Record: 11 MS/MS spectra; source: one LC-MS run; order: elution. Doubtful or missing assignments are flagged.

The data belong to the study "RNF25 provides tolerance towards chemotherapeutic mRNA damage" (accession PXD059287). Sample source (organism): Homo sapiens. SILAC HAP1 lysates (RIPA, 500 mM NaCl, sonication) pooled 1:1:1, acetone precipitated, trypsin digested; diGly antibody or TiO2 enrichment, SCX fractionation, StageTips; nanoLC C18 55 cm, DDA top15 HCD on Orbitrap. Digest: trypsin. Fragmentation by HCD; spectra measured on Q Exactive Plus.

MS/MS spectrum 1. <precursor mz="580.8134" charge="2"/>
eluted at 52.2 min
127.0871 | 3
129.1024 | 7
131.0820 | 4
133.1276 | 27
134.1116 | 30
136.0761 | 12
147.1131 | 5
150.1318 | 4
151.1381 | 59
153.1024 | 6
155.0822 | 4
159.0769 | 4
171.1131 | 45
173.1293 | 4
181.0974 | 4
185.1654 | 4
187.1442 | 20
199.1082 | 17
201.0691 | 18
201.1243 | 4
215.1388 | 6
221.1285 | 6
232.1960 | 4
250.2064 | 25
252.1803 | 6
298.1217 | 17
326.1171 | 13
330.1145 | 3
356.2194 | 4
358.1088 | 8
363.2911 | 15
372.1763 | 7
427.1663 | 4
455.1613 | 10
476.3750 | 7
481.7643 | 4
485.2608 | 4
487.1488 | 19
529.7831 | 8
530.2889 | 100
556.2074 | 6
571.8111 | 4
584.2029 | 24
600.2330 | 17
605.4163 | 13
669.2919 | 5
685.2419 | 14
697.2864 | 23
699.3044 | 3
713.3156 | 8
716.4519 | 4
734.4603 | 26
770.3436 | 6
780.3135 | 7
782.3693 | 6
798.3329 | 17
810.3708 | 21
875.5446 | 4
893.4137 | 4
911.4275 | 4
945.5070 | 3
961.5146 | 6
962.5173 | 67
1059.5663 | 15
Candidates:
* TPC[+125.0477]EEILVK[+4.0251]	fairly high
Protein's organism: Homo sapiens
Explained peaks:
- 133.1276: y1-H2O
- 134.1116: y1-NH3
- 151.1381: y1
- 171.1131: a2
- 181.0974: b2-H2O
- 199.1082: b2
- 232.1960: y2-H2O
- 250.2064: y2
- 298.1217: PC[+125.0477]-CO internal
- 326.1171: PC[+125.0477] internal
- 330.1145: C[+125.0477]E-CO internal
- 356.2194: EIL internal
- 358.1088: C[+125.0477]E internal
- 363.2911: y3
- 372.1763: EEI internal
- 427.1663: b3
- 455.1613: PC[+125.0477]E internal
- 476.3750: y4
- 481.7643: y7++
- 485.2608: EEIL internal
- 487.1488: C[+125.0477]EE internal
- 530.2889: y8++
- 556.2074: b4
- 571.8111: p-H2O++
- 584.2029: PC[+125.0477]EE internal
- 600.2330: C[+125.0477]EEI internal
- 605.4163: y5
- 697.2864: PC[+125.0477]EEI internal
- 716.4519: y6-H2O
- 734.4603: y6
- 770.3436: a6
- 798.3329: b6
- 810.3708: PC[+125.0477]EEIL internal
- 893.4137: b7-H2O
- 911.4275: b7
- 962.5173: y7
- 1059.5663: y8

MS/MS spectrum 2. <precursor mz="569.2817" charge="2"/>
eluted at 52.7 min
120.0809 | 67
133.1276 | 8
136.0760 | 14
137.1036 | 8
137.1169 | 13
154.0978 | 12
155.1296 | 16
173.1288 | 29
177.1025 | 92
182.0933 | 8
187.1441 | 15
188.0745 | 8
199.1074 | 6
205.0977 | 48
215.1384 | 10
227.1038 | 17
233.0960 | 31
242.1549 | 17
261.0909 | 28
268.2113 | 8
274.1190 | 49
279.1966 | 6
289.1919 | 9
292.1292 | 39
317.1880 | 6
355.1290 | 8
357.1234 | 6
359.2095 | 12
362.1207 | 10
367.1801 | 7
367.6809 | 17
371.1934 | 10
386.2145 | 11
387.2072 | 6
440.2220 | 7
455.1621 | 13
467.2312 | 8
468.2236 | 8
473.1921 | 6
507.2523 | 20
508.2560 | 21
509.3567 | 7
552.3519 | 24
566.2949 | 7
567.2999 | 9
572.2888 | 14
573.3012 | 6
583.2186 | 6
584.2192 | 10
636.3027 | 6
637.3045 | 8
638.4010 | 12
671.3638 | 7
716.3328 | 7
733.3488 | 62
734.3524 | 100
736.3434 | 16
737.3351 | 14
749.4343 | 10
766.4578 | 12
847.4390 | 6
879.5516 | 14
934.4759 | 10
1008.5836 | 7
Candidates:
* GFSIPEC[+125.0477]QK[+4.0251]	medium
Explained peaks:
- 120.0809: imm F
- 133.1276: y1-H2O
- 177.1025: a2
- 205.0977: b2
- 274.1190: b3-H2O
- 279.1966: y2
- 292.1292: b3
- 367.1801: y5++
- 387.2072: b4-H2O
- 455.1621: PEC[+125.0477] internal
- 467.2312: y7++
- 507.2523: y3
- 583.2186: PEC[+125.0477]Q internal
- 636.3027: y4
- 716.3328: y5-NH3
- 733.3488: y5

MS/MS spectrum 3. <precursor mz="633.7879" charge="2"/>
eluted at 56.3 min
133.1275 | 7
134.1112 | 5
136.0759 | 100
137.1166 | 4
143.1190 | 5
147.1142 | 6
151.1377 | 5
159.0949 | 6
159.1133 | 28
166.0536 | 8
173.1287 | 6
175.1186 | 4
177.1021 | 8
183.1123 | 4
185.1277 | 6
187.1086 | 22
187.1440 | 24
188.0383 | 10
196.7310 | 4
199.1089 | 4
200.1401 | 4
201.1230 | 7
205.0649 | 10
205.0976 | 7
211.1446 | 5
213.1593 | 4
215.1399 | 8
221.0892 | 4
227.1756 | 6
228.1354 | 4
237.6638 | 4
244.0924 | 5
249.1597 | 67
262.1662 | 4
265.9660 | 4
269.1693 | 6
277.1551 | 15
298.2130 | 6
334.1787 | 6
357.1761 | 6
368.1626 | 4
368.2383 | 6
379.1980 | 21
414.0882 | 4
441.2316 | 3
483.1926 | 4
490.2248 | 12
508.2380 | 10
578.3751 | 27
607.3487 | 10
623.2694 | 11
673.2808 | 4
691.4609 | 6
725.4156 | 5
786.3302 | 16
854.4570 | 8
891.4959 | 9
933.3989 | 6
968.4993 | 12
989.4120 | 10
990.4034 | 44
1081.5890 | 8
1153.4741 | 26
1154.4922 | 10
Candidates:
* IYGFYDEC[+125.0477]K[+4.0251]	fairly high
Explained peaks:
- 133.1275: y1-H2O
- 134.1112: y1-NH3
- 136.0759: imm Y
- 151.1377: y1
- 177.1021: GF-CO internal
- 205.0976: GF internal
- 249.1597: a2
- 277.1551: b2
- 334.1787: b3
- 368.1626: YGF internal
- 379.1980: y2
- 490.2248: y3-H2O
- 508.2380: y3
- 623.2694: y4
- 786.3302: y5
- 933.3989: y6
- 990.4034: y7
- 1153.4741: y8

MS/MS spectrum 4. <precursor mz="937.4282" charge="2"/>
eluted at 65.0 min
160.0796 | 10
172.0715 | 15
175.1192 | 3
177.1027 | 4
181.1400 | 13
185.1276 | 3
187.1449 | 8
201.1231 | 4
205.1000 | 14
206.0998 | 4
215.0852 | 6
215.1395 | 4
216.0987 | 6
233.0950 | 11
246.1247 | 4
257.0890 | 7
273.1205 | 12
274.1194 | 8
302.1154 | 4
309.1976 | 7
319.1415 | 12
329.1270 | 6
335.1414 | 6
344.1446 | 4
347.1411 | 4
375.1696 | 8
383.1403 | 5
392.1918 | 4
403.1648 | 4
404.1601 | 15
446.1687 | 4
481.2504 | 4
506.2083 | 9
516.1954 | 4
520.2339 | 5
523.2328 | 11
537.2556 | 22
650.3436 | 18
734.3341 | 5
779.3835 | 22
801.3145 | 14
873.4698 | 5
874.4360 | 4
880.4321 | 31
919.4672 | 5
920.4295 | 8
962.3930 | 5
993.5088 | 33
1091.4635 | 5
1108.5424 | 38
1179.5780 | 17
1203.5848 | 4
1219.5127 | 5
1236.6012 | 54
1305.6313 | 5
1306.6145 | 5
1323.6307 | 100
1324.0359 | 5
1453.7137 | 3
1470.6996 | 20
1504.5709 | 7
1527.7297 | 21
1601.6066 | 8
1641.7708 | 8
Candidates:
* MTNGFSGADLTEIC[+125.0477]QR[+6.0201]	fairly high
Protein's organism: Homo sapiens
Explained peaks:
- 172.0715: NG internal
- 181.1400: y1
- 187.1449: LT-CO internal
- 205.1000: a2
- 215.0852: b2-H2O
- 215.1395: LT internal
- 216.0987: TN internal
- 233.0950: b2
- 273.1205: TNG internal
- 309.1976: y2
- 319.1415: a3
- 329.1270: b3-H2O
- 347.1411: b3
- 404.1601: b4
- 520.2339: y3-NH3
- 537.2556: y3
- 650.3436: y4
- 779.3835: y5
- 880.4321: y6
- 993.5088: y7
- 1108.5424: y8
- 1179.5780: y9
- 1236.6012: y10
- 1305.6313: y11-H2O
- 1306.6145: y11-NH3
- 1323.6307: y11
- 1470.6996: y12
- 1527.7297: y13
- 1641.7708: y14

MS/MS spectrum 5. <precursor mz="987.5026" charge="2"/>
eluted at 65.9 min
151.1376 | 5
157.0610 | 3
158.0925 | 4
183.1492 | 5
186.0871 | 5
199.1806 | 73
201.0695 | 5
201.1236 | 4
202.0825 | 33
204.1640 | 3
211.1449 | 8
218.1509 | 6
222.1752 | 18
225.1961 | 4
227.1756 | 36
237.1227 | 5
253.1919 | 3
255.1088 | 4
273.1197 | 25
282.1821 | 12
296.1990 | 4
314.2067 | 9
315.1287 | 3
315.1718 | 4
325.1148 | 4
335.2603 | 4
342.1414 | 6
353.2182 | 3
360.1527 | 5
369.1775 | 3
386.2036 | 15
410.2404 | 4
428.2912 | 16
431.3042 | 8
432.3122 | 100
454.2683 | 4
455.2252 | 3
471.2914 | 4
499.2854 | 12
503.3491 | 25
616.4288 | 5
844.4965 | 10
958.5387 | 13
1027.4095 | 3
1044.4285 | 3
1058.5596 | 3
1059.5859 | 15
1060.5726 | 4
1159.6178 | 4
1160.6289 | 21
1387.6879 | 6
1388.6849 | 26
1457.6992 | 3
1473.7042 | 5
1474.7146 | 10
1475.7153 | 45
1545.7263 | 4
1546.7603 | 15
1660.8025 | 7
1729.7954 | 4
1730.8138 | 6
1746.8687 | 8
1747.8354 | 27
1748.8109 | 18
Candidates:
* IISNASC[+125.0477]TTNC[+125.0477]LAPLAK[+4.0251]	fairly high
Protein's organism: Homo sapiens
Explained peaks:
- 151.1376: y1
- 158.0925: NA-CO internal
- 183.1492: PL-CO internal
- 186.0871: NA internal
- 199.1806: a2
- 201.1236: IS internal
- 202.0825: SN internal
- 204.1640: y2-H2O
- 211.1449: PL internal
- 222.1752: y2
- 227.1756: b2
- 255.1088: SNA-H2O internal
- 273.1197: SNA internal
- 282.1821: LAP internal
- 296.1990: b3-H2O
- 314.2067: b3
- 335.2603: y3
- 353.2182: APLA internal
- 360.1527: SNAS internal
- 386.2036: ISNA internal
- 410.2404: b4-H2O
- 432.3122: y4
- 471.2914: a5
- 499.2854: b5
- 503.3491: y5
- 616.4288: y6
- 844.4965: y7
- 958.5387: y8
- 1059.5859: y9
- 1160.6289: y10
- 1388.6849: y11
- 1457.6992: y12-H2O
- 1475.7153: y12
- 1546.7603: y13
- 1660.8025: y14
- 1729.7954: y15-H2O
- 1730.8138: y15-NH3
- 1747.8354: y15

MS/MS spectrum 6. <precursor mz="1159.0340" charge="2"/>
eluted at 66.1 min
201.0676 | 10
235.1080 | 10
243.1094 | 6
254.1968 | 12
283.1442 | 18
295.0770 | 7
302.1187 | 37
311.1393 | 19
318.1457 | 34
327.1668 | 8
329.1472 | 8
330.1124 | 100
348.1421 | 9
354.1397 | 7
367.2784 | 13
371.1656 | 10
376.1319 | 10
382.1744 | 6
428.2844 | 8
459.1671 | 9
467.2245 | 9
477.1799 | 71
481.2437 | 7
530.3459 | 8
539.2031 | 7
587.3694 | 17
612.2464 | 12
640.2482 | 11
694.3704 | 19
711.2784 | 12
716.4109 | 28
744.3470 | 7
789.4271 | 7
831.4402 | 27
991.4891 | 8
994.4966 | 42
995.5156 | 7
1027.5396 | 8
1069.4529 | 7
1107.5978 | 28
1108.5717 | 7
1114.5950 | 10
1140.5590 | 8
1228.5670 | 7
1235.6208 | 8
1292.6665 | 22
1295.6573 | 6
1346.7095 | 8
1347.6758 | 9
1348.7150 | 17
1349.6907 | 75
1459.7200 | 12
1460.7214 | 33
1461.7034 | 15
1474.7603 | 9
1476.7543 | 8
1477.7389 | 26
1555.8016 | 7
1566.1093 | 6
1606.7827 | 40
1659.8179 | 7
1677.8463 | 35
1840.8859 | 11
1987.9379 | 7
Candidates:
* TC[+125.0477]FYAEQGGQIYDEGYLVK[+8.0142]	fairly high
Protein's organism: Homo sapiens
Explained peaks:
- 235.1080: YA internal
- 243.1094: QGG internal
- 254.1968: y2
- 283.1442: FY-CO internal
- 302.1187: a2
- 311.1393: FY internal
- 329.1472: AEQ internal
- 330.1124: b2
- 367.2784: y3
- 371.1656: QGGQ internal
- 376.1319: C[+125.0477]F internal
- 382.1744: FYA internal
- 459.1671: b3-H2O
- 477.1799: b3
- 530.3459: y4
- 587.3694: y5
- 612.2464: a4
- 640.2482: b4
- 711.2784: b5
- 716.4109: y6
- 831.4402: y7
- 994.4966: y8
- 1107.5978: y9
- 1235.6208: y10
- 1292.6665: y11
- 1349.6907: y12
- 1459.7200: y13-H2O
- 1460.7214: y13-NH3
- 1477.7389: y13
- 1606.7827: y14
- 1659.8179: y15-H2O
- 1677.8463: y15
- 1840.8859: y16
- 1987.9379: y17

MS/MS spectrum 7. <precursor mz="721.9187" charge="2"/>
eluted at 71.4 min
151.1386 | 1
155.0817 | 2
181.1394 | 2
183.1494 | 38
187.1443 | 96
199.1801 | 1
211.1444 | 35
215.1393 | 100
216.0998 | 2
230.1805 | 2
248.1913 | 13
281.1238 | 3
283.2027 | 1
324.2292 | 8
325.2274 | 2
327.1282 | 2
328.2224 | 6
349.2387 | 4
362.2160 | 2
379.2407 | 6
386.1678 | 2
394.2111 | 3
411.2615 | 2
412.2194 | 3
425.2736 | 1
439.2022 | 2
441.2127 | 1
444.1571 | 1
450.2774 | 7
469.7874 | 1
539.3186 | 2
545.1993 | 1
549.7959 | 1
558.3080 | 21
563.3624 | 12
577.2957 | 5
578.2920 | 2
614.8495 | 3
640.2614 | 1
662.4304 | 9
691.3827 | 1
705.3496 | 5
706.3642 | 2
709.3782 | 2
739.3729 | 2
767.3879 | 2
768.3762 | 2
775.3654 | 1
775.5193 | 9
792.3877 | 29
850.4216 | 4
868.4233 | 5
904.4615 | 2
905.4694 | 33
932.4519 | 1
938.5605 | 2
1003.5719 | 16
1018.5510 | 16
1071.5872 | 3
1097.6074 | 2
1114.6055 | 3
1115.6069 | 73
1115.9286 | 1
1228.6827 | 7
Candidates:
* TIIPLISQC[+125.0477]TPK[+4.0251]	fairly high
Protein's organism: Homo sapiens
Explained peaks:
- 151.1386: y1
- 183.1494: IP-CO internal
- 187.1443: a2
- 211.1444: IP internal
- 215.1393: b2
- 216.0998: SQ internal
- 230.1805: y2-H2O
- 248.1913: y2
- 324.2292: IIP internal
- 328.2224: b3
- 349.2387: y3
- 411.2615: PLIS internal
- 425.2736: b4
- 444.1571: SQC[+125.0477] internal
- 539.3186: PLISQ internal
- 545.1993: SQC[+125.0477]T internal
- 549.7959: y9-NH3++
- 558.3080: y9++
- 577.2957: y4
- 614.8495: y10++
- 705.3496: y5
- 775.3654: y6-NH3
- 792.3877: y6
- 905.4694: y7
- 1018.5510: y8
- 1097.6074: y9-H2O
- 1115.6069: y9
- 1228.6827: y10

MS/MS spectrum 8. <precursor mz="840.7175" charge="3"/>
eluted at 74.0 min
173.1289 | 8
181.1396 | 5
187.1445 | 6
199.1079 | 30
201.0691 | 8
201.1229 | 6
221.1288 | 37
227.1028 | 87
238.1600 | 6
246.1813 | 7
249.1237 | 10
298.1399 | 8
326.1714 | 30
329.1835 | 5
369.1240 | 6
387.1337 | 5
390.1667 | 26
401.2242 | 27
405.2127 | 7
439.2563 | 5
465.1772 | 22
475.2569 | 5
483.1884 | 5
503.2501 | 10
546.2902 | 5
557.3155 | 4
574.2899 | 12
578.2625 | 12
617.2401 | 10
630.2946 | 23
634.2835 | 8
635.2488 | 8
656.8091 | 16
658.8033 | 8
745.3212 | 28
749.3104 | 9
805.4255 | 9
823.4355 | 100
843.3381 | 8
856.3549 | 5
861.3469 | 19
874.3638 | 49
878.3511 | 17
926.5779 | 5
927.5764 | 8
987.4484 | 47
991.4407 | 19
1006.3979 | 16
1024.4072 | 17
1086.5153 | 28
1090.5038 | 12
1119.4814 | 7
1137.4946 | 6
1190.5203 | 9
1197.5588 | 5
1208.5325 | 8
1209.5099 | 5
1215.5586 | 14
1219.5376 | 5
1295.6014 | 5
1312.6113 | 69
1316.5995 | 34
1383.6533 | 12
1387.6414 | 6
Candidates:
* TFC[+125.0477]GTPEYLAPEVLEDNDYGR[+6.0201]	fairly high
Explained peaks:
- 181.1396: y1
- 199.1079: TP internal
- 221.1288: a2
- 227.1028: PE internal
- 238.1600: y2
- 249.1237: b2
- 298.1399: APE internal
- 326.1714: PEV internal
- 369.1240: C[+125.0477]GT-H2O internal
- 387.1337: C[+125.0477]GT internal
- 390.1667: PEY internal
- 401.2242: y3
- 439.2563: PEVL internal
- 503.2501: PEYL internal
- 574.2899: PEYLA internal
- 617.2401: b5-H2O
- 630.2946: y5
- 635.2488: b5
- 656.8091: y11++
- 745.3212: y6
- 843.3381: b7-H2O
- 856.3549: y7-H2O
- 861.3469: b7
- 874.3638: y7
- 987.4484: y8
- 1006.3979: b8-H2O
- 1024.4072: b8
- 1086.5153: y9
- 1119.4814: b9-H2O
- 1137.4946: b9
- 1190.5203: b10-H2O
- 1197.5588: y10-H2O
- 1208.5325: b10
- 1215.5586: y10
- 1312.6113: y11
- 1383.6533: y12

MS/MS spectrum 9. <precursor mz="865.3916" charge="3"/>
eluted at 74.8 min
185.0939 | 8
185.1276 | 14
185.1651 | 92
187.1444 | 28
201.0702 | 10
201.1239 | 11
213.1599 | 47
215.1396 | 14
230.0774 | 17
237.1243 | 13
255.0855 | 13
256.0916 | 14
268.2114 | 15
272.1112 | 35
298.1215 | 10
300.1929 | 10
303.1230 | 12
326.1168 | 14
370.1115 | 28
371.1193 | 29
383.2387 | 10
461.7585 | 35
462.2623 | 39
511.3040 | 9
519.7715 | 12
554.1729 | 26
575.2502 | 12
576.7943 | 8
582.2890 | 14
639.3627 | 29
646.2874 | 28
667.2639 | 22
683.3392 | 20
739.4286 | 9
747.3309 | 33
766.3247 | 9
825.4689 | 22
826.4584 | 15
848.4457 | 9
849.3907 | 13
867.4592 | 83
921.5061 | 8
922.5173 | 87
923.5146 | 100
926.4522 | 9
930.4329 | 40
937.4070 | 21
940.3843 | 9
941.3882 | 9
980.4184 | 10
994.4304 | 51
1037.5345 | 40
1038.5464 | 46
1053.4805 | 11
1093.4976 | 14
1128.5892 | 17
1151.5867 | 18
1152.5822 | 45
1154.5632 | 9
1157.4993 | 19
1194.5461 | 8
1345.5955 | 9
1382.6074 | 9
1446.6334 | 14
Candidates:
* LVSSPC[+125.0477]C[+125.0477]IVTSTYGWTANM[+15.9949]ER[+10.0083]	fairly high
Protein's organism: Homo sapiens
Explained peaks:
- 185.1276: y1
- 185.1651: a2
- 213.1599: b2
- 300.1929: b3
- 575.2502: y4
- 582.2890: y5-CH4SO
- 646.2874: y5
- 683.3392: y6-CH4SO
- 747.3309: y6
- 940.3843: b7
- 941.3882: b7 iso1
- 1053.4805: b8

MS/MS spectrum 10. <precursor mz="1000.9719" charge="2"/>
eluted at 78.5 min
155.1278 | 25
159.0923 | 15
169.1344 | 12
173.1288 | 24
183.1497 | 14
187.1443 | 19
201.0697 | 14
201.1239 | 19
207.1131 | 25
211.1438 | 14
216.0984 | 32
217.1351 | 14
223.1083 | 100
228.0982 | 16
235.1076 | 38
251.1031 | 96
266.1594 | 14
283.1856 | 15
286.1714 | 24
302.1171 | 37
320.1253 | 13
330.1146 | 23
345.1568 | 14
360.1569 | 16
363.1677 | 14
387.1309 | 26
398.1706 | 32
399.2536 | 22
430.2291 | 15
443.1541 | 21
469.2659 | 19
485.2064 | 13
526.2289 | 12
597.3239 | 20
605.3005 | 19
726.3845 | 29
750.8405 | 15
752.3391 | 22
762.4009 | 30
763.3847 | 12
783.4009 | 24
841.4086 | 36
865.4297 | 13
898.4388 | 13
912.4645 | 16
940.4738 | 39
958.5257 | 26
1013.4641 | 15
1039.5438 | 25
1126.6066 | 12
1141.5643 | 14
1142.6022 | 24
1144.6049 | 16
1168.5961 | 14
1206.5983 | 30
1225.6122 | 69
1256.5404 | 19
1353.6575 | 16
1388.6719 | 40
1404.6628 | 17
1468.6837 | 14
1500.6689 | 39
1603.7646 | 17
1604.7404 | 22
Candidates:
* SYFSQYGEVVDC[+125.0477]VIMK[+8.0142]	fairly high
Protein's organism: Homo sapiens
Explained peaks:
- 155.1278: y1
- 223.1083: a2
- 251.1031: b2
- 286.1714: y2
- 345.1568: FSQ-H2O internal
- 363.1677: FSQ internal
- 398.1706: b3
- 399.2536: y3
- 485.2064: b4
- 526.2289: YFSQ internal
- 726.3845: y5
- 841.4086: y6
- 940.4738: y7
- 1039.5438: y8
- 1168.5961: y9
- 1225.6122: y10
- 1388.6719: y11
- 1603.7646: y13

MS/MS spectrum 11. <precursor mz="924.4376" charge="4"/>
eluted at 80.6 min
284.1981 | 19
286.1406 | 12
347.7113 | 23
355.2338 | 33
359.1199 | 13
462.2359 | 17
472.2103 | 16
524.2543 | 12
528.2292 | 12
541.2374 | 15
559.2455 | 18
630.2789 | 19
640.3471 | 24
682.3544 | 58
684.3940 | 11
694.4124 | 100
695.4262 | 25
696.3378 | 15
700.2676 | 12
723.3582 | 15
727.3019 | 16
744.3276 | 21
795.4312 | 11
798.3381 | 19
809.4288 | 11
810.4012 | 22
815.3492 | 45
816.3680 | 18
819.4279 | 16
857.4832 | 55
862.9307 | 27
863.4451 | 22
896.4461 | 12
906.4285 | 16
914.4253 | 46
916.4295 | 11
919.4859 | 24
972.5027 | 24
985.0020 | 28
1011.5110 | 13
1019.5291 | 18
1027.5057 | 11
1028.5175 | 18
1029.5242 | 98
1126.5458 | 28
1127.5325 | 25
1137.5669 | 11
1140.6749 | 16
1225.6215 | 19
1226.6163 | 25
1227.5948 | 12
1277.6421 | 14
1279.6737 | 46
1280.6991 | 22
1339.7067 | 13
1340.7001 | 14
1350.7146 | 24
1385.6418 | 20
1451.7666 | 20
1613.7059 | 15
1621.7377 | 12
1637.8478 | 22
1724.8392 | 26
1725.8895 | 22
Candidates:
* AEGSDVANAVLDGADC[+125.0477]IM[+15.9949]LSGETAK[+114.0429]GDYPLEAVR isolated at M+2	fairly high
Protein's organism: Homo sapiens
Explained peaks:
- 541.2374: b6-H2O
- 559.2455: b6
- 630.2789: b7
- 684.3940: y6
- 727.3019: b8-NH3
- 744.3276: b8
- 798.3381: b9-NH3
- 810.4012: y14++
- 815.3492: b9
- 914.4253: b10
- 1019.5291: y9
- 1027.5057: b11
- 1028.5175: b11 iso1
- 1029.5242: b11 iso2
- 1385.6418: b15
- 1613.7059: b16